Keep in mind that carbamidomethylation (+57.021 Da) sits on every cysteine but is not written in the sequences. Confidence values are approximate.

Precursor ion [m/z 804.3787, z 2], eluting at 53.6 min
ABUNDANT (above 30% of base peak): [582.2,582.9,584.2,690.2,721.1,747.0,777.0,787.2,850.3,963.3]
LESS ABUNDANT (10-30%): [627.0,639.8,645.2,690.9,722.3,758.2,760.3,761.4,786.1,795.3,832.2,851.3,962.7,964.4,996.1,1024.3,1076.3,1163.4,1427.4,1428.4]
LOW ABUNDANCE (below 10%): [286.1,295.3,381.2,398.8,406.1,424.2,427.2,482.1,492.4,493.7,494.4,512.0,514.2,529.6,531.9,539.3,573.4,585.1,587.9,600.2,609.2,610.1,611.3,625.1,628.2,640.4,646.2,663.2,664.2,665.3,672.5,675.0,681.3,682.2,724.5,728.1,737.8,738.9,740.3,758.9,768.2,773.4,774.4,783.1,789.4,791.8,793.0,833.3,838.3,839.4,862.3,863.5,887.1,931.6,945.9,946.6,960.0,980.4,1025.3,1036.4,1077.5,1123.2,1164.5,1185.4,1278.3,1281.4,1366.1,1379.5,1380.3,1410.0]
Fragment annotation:
| m/z | ion |
|---|---|
| 424.2 | y3 |
| 584.2 | y4 |
| 721.1 | y5 |
| 850.3 | y6 |
| 963.3 | y7 |
| 1076.3 | y8 |
| 1163.4 | y9 |
| 582.2 | y9++ |
| 1278.3 | y10 |
| 639.8 | y10++ |
| 1379.5 | y11 |
| 690.2 | y11++ |
| 747.0 | y12++ |
| 531.9 | b5 |
| 645.2 | b6 |
| 758.2 | b7 |
| 1024.3 | b9 |
| 1427.4 | b12 |
| 406.1 | y3-H2O |
| 832.2 | y6-H2O |
| 427.2 | b4-H2O |
| 514.2 | b5-H2O |
| 627.0 | b6-H2O |
| 740.3 | b7-H2O |
| 795.3 | precursor-H2O++ |
| 585.1 | y4 isotope |
| 646.2 | b6 isotope |
| 722.3 | y5 isotope |
| 851.3 | y6 isotope |
| 964.4 | y7 isotope |
| 1025.3 | b9 isotope |
| 1077.5 | y8 isotope |
| 1164.5 | y9 isotope |
| 1428.4 | b12 isotope |
First choice: DITDSLIEHCQDR[+6.0201]
Match confidence: high
Mods: a heavy SILAC label on R13
Theoretical neutral mass: 1606.7353 Da
Error: +4.7 ppm
Share of listed intensity explained: 57%
Cleavages seen: 11 of 12
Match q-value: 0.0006

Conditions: Species sampled: Mus musculus. The study asks which proteins are induced by TGFβ in the mouse pituitary cell line TtT/GF, which has folliculostellate and pericyte-like properties. SILAC was used: vehicle-treated cells in light medium were mixed with heavy-labelled cells treated with TGFβ or with the TGFβ receptor I inhibitor SB431542, in three experiments, with fractionated samples measured twice. Conditions of this sample: strain: TtT/GF; material: cultured cells; silac mix: vehicle (light) and SB431542 TGFβ receptor I inhibitor (heavy); fraction: fraction 1. Cleavage enzyme: trypsin. Instrument used: LTQ Orbitrap. Expect fragment mass errors of up to 0.5 m/z.